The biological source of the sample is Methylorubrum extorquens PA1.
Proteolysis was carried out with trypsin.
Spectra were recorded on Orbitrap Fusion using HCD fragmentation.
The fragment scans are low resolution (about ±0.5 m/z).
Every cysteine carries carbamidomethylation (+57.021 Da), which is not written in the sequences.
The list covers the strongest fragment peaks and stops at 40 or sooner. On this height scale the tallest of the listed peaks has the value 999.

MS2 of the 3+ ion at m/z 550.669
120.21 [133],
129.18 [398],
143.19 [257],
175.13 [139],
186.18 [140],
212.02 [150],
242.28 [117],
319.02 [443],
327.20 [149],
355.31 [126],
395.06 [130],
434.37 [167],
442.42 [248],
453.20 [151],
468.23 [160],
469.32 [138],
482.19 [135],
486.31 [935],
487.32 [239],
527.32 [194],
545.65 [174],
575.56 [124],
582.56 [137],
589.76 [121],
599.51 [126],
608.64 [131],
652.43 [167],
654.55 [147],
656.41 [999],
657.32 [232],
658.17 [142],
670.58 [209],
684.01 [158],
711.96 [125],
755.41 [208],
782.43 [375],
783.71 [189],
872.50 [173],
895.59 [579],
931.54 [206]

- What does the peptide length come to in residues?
  Length: 17 residues.

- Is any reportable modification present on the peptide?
  None.

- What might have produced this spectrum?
  LKLIADAGLVGLPNAGK
Confidence in the match: 0.99
Lower-ranked matches: -

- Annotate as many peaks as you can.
  y5 486.31 | y6 599.51 | y7 656.41 | y8 755.41 | b2 242.28 | b3 355.31 | b6 654.55 | b8 782.43 | b9 895.59 | y1-H2O 129.18 | y2-H2O 186.18 | b4 or y5-H2O 468.23 | y5 isotope 487.32 | y7 isotope 657.32